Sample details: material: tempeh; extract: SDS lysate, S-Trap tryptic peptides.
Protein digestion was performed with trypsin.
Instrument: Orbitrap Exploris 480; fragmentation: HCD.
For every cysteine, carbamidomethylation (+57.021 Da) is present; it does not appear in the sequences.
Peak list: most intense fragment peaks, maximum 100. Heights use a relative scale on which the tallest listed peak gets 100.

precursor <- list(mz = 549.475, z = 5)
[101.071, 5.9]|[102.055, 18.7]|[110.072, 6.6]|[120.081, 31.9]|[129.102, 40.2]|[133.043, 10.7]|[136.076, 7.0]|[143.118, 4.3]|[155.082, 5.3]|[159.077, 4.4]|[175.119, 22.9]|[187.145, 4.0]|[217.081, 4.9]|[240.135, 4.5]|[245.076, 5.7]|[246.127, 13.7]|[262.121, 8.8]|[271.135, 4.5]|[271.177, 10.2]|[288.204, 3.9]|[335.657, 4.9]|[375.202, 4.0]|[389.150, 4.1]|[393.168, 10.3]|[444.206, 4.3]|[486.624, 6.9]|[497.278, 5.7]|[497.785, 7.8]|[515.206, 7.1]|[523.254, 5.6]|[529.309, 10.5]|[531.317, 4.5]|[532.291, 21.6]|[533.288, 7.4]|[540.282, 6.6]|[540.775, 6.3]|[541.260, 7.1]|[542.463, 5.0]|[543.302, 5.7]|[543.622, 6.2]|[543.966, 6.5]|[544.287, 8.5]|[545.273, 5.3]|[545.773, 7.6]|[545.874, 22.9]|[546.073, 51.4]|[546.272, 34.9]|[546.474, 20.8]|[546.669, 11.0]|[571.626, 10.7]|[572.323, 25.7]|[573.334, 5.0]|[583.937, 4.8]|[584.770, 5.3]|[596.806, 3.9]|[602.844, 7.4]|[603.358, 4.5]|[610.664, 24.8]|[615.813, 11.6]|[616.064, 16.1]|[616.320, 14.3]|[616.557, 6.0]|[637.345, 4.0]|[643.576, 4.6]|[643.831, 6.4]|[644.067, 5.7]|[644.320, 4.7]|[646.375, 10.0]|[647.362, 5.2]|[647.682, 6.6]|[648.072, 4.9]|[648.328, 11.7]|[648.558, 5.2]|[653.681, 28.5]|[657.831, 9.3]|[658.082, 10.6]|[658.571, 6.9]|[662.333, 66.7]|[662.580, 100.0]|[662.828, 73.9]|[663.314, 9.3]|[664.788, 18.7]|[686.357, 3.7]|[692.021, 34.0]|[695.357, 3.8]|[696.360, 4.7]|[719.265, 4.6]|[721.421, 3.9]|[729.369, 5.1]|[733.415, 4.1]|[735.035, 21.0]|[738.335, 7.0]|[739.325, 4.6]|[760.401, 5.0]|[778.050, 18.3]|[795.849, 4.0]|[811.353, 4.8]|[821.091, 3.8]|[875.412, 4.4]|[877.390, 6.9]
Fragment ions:
ion	m/z
imm(Q)	101.071
imm(E)	102.055
imm(F)	120.081
b2	155.082
y1	175.119
b5^2	271.135
b6^2	335.657
b7^2	393.168
y12^3	486.624
y4	497.278
y8^2	497.785
b9^2	515.206
b5-18	523.254
y13^3	529.309
b5	541.260
precursor-18^5	545.874
precursor-17^5	546.073
precursor-17^5 isotope	546.272
precursor-17^5 2nd isotope	546.474
precursor-17^5 3rd isotope	546.669
y14^3	572.323
b15^3	583.937
y15^3	610.664
y16^3	653.681
y17^3	692.021
y6-17	733.415
y18^3	735.035
y19^3	778.050
Suggested sequence: PGEKEEDEDEQPRPIPFPRPQPR
How sure: high, 99%
Modified residues: none | Theoretical neutral mass: 2742.3362 Da | Stretches of unproven order: P1-G2, E3-K4, P12-I15, P16-R19, P20-P22